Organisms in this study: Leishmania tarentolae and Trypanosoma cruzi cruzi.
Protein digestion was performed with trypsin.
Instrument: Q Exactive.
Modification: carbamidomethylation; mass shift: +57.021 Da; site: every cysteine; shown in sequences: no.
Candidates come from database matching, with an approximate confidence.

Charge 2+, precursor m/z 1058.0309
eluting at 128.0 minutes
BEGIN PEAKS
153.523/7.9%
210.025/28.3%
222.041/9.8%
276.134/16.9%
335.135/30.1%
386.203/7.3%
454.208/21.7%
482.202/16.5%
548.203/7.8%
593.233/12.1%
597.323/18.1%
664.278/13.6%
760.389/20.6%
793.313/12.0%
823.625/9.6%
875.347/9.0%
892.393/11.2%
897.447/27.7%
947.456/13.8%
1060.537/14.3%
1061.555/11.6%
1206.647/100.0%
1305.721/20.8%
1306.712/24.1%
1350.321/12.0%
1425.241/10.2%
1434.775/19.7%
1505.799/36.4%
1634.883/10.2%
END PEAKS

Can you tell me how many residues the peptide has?
Residues: 18.

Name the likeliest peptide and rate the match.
{"YGNFQAEVPLVHYSSYLK": "very high"}

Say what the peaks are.
1206.647 is y10; 1505.799 is y13; 335.135 is b3; 897.447 is y7; 454.208 is a4; 1305.721 is y11; 760.389 is y6; 1434.775 is y12; 597.323 is y5; 276.134 is FQ internal; 482.202 is b4; 664.278 is b6-NH3; 593.233 is b5-NH3; 793.313 is b7-NH3; 892.393 is b8-NH3

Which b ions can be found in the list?
b3 and b4.

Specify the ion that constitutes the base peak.
The peak at m/z 1206.647 belongs to y10, i.e. the last 10 residues (PLVHYSSYLK), charge 1+.

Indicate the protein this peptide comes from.
oxoglutarate dehydrogenase (succinyl-transferring) (C3747_85g203, A0A2V2WJP5, Trypanosoma cruzi), residues 569 to 586 (other genes whose proteins hold it: 3).